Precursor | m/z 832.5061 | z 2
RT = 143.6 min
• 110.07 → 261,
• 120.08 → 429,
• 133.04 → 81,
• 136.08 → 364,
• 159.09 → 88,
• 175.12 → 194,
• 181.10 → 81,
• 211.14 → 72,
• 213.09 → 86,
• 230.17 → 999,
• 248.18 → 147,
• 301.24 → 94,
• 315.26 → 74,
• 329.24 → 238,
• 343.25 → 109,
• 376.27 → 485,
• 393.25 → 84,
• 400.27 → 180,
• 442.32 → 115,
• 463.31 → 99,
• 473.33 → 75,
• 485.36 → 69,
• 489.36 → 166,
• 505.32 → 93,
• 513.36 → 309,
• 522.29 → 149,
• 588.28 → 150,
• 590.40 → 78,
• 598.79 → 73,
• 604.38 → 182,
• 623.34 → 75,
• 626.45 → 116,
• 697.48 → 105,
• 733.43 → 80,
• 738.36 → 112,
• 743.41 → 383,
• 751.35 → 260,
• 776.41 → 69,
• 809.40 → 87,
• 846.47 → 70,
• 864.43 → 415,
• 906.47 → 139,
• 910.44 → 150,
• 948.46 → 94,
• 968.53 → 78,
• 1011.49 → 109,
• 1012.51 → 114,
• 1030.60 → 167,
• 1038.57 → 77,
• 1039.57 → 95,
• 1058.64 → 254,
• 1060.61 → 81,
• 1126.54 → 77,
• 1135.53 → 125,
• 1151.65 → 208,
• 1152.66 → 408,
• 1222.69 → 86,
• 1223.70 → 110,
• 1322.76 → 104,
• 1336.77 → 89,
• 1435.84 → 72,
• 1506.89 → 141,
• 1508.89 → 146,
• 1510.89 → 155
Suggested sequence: (+229.16)-VLALASFEVEK(+229.16) (confident)
PTMs: a TMT 6/10/11-plex tag on the N-terminus and a TMT 6/10/11-plex tag on K11
Precursor mass error: +0.9 ppm
Explained intensity: 37%
Cleavages seen: 9 of 10
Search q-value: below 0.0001
Protein: Beta-catenin-interacting ICAT domain-containing protein (LZIC, A0ABI8A655)
Organism: Felis catus
Residues whose order the peaks leave open: S6-F7
Fragment assignments: 376.27 (y1); 505.32 (y2); 604.38 (y3); 733.43 (y4); 1038.57 (y7); 1151.65 (y8); 1222.69 (y9); 329.24 (b1); 442.32 (b2); 513.36 (b3); 626.45 (b4); 697.48 (b5); 301.24 (a1); 485.36 (a3); 120.08 (imm F); 230.17 (tag ion); 1039.57 (y7 isotope); 1223.70 (y9 isotope)

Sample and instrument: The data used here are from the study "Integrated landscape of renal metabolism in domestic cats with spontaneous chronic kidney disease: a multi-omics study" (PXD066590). Species sampled: Felis catus. The sample: material: kidney cortex. The proteins were cleaved with trypsin. Instrument: Orbitrap Fusion Lumos.